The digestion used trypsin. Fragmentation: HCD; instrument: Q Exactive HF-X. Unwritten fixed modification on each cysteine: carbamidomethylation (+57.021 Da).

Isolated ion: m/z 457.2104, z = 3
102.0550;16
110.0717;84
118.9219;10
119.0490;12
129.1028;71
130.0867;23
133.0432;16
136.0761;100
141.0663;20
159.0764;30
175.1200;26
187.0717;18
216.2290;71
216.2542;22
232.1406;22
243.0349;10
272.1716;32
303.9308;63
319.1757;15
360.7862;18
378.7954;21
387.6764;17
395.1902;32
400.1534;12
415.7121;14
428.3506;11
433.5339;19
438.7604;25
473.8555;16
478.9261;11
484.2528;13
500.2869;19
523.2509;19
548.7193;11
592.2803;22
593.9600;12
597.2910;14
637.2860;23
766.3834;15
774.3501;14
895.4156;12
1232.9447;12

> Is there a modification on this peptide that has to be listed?
No, there is none to report.

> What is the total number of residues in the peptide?
Number of residues: 11.

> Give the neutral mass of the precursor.
1368.609 Da, which is the difference m/z − 1.00728 multiplied by 3.

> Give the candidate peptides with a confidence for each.
1) ADCKEEHDIPR (very high)

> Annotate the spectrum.
102.0550 (Imm-E) | 110.0717 (Imm-H) | 133.0432 (Imm-C(cam)) | 159.0764 (a2) | 175.1200 (y1) | 187.0717 (b2) | 272.1716 (y2) | 319.1757 (y5(2+)) | 395.1902 (y9(3+)) | 433.5339 (y10(3+)) | 500.2869 (y4) | 592.2803 (y9(2+)) | 766.3834 (y6) | 895.4156 (y7)